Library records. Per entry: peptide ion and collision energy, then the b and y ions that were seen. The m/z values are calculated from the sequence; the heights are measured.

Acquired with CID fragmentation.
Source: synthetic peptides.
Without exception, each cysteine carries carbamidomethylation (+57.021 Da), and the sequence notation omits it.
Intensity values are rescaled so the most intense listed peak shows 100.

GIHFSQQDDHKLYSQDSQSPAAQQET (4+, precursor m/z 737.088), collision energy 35
249.108  4 <y2>;
308.172  3 <b3>;
377.167  12 <y3>;
389.172  2 <b10^3>;
399.698  1 <b7^2>;
431.871  1 <b11^3>;
455.240  3 <b4>;
457.212  3 <b8^2>;
469.565  2 <b12^3>;
505.225  10 <y4>;
514.725  3 <b9^2>;
523.920  3 <b13^3>;
542.272  3 <b5>;
552.930  1 <b14^3>;
576.262  12 <y5>;
583.255  5 <b10^2>;
595.617  4 <b15^3>;
633.959  18 <b16^3>;
639.969  3 <y17^3>;
647.299  7 <y6>;
647.302  7 <b11^2>;
670.331  4 <b6>;
678.312  10 <y18^3>;
705.656  100 <b18^3>;
744.352  15 <y7>;
759.340  1 <y20^3>;
785.376  8 <b13^2>;
790.696  47 <b21^3>;
814.375  91 <b22^3>;
828.892  3 <b14^2>;
831.037  1 <y22^3>;
831.384  19 <y8>;
857.062  2 <b23^3>;
890.921  4 <y16^2>;
892.921  4 <b15^2>;
913.416  4 <b8>;
959.443  2 <y9>;
959.451  2 <y17^2>;
1016.964  1 <y18^2>;
1028.443  6 <b9>;
1046.475  3 <y10>;
1074.477  1 <y19^2>;
1138.507  1 <y20^2>;
1150.022  1 <b20^2>;
1161.502  1 <y11>;
1165.502  1 <b10>;
1185.541  1 <b21^2>;
1202.536  1 <y21^2>;
1376.592  1 <y13>;
1388.116  1 <y24^2>

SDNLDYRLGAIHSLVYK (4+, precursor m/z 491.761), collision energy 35
147.113  1 <y1>;
203.066  5 <b2>;
205.126  1 <y3^2>;
287.173  1 <y7^3>;
305.184  1 <y5^2>;
310.176  1 <y2>;
317.109  1 <b3>;
373.713  1 <y6^2>;
409.245  1 <y3>;
430.193  2 <b4>;
430.255  2 <y7^2>;
432.696  1 <b7^2>;
452.562  2 <b12^3>;
465.774  1 <y8^2>;
473.942  89 <y12^3>;
512.284  17 <y13^3>;
519.267  1 <b14^3>;
522.329  1 <y4>;
545.220  10 <b5>;
552.290  1 <b15^3>;
553.267  1 <b10^2>;
587.993  100 <y15^3>;
609.361  2 <y5>;
626.335  12 <y16^3>;
628.877  1 <y11^2>;
678.339  1 <b12^2>;
708.284  1 <b6>;
710.409  1 <y12^2>;
746.420  1 <y6>;
767.922  3 <y13^2>;
778.397  1 <b14^2>;
824.464  1 <y14^2>;
827.931  1 <b15^2>;
859.504  1 <y7>;
864.385  1 <b7>;
881.486  1 <y15^2>;
909.463  1 <b16^2>;
930.541  1 <y8>;
987.562  1 <y9>;
1100.646  1 <y10>;
1105.527  1 <b10>

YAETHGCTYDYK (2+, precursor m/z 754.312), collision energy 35
235.108  4 <b2>;
310.176  45 <y2>;
364.150  3 <b3>;
425.176  6 <y6^2>;
425.203  6 <y3>;
453.687  1 <y7^2>;
460.682  1 <b8^2>;
465.198  3 <b4>;
522.216  9 <y8^2>;
542.214  1 <b9^2>;
572.740  14 <y9^2>;
588.266  5 <y4>;
599.727  3 <b10^2>;
602.257  11 <b5>;
637.261  14 <y10^2>;
659.278  5 <b6>;
672.780  13 <y11^2>;
681.259  1 <b11^2>;
689.314  6 <y5>;
819.309  4 <b7>;
849.345  5 <y6>;
906.366  53 <y7>;
920.357  4 <b8>;
1043.425  29 <y8>;
1083.420  6 <b9>;
1144.473  18 <y9>;
1198.447  100 <b10>;
1273.515  5 <y10>;
1344.552  1 <y11>;
1361.510  16 <b11>